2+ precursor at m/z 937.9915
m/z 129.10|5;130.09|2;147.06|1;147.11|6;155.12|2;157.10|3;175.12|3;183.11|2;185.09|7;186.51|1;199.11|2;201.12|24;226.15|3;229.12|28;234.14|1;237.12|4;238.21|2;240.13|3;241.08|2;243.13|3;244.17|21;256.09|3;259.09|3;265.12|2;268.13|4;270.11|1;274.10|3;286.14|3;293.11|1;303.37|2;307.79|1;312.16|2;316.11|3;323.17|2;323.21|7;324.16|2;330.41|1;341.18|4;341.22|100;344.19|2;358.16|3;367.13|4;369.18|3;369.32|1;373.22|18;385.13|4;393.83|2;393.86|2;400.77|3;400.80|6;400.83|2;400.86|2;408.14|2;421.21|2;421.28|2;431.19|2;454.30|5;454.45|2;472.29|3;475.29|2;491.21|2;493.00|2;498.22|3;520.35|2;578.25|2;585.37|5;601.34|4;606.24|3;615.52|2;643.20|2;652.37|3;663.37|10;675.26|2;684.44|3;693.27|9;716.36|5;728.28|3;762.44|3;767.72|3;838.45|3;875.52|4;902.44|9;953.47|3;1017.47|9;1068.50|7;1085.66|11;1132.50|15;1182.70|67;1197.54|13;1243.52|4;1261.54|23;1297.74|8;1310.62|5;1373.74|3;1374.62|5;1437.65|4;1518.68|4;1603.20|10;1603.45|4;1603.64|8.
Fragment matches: 147.11 y1 +K, 234.14 y2 +S, 475.29 y4 +IQ, 663.37 y6 +ST, 762.44 y7 +V, 875.52 y8 +L, 1085.66 y10 +PI, 1182.70 y11 +P, 1297.74 y12 +D, 185.09 b2 +SP, 286.14 b3 +T, 578.25 b5 +YE, 693.27 b6 +D, 129.10 y1-H2O, 130.09 y1-NH3, 344.19 y3-H2O, 268.13 b3-H2O, 431.19 b4-H2O, 675.26 b6-H2O, 157.10 a2, 408.14 internal YED, 421.28 internal PPIL, 491.21 internal PTYE, 520.35 internal PPILV, 606.24 internal PTYED
Peptide: SPTYEDPPILVSTIQSK
How sure: almost certain, 99%
Modifications: none; Formula: C84H135N19O29; Bonds covered: 11 of 16; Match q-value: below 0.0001; Order not fixed by the main ion series: S1-P2, Y4-E5, P8-I9, S12-T13, I14-Q15

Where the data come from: The sample was obtained from Schistosoma mansoni. Sample details: material: esophageal fragment of adult worm; time: adult, 45 days after mouse infection. Enzyme used for proteolysis: trypsin. Mass spectrometer: Q Exactive HF.